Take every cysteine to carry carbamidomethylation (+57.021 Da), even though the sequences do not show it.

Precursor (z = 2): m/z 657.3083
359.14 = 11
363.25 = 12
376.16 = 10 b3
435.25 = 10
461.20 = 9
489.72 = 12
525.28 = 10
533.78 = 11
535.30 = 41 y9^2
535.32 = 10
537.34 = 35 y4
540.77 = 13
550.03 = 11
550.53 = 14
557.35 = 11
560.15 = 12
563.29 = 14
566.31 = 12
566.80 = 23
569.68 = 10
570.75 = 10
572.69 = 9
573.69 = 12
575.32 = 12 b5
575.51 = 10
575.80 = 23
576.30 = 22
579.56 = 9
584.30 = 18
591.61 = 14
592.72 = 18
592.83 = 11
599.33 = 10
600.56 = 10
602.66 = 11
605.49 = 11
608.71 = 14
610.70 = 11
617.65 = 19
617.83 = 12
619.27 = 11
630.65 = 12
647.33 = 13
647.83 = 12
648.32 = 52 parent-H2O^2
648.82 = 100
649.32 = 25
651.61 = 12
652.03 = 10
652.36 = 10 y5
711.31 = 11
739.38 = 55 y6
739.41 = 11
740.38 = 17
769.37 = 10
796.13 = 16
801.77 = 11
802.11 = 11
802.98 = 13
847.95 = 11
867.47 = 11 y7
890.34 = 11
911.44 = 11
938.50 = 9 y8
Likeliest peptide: EDMAKSDKARY
Match probability: 99%
Chemical formula: C54H88N16O20S; Mass error: -4.6 ppm; Explained intensity: 23%; Bond coverage: 6 of 10; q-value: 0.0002; Protein: High mobility group protein B2 (HMGB2, P26583); Species: Homo sapiens; Observed mass: 1312.602 Da; Order not shown by the fragments: E1-D2, K8-Y11

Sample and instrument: Sample species: Homo sapiens. Recorded for this sample: material: neural retina; clinical group: healthy (no visual impairment). Proteolysis was carried out with chymotrypsin. MS instrument: timsTOF Pro 2. Fragments were measured at unit resolution, so match them within 0.5 m/z.